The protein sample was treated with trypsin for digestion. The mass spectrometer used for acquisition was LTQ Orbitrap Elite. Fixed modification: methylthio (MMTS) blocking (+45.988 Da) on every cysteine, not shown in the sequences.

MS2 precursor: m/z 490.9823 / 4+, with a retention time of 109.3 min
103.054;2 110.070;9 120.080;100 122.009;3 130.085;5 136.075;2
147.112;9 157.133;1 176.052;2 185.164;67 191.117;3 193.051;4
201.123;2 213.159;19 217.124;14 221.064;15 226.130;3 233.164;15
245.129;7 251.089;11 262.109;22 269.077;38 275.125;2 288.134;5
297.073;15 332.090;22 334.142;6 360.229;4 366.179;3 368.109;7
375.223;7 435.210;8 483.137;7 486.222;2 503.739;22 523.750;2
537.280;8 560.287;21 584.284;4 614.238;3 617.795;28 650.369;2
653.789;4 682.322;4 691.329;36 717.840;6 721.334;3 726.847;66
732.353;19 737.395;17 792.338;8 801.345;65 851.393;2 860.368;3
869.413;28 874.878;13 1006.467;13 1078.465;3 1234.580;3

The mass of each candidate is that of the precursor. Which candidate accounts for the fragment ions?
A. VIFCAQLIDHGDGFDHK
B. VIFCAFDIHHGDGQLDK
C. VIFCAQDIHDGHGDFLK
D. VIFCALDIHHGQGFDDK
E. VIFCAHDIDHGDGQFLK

Choice B, VIFCAFDIHHGDGQLDK.

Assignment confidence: 99%
Matched peaks: 110.070 imm(H) | 120.080 imm(F) | 130.085 y1-NH3 | 147.112 y1 | 185.164 a2 | 213.159 b2 | 269.077 internal-FC-CO | 275.125 internal-HH | 297.073 internal-FC | 334.142 internal-AFD | 360.229 b3 | 366.179 internal-DIH | 368.109 internal-FCA | 375.223 y3 | 435.210 y8^2 | 483.137 internal-CAFD | 503.739 y9^2 | 617.795 y11^2 | 682.322 y12-H2O^2 | 691.329 y12^2 | 717.840 y13-H2O^2 | 726.847 y13^2 | 732.353 y7 | 792.338 y14-H2O^2 | 801.345 y14^2 | 851.393 y8-H2O | 869.413 y8 | 874.878 y15^2 | 1006.467 y9 | 1234.580 y11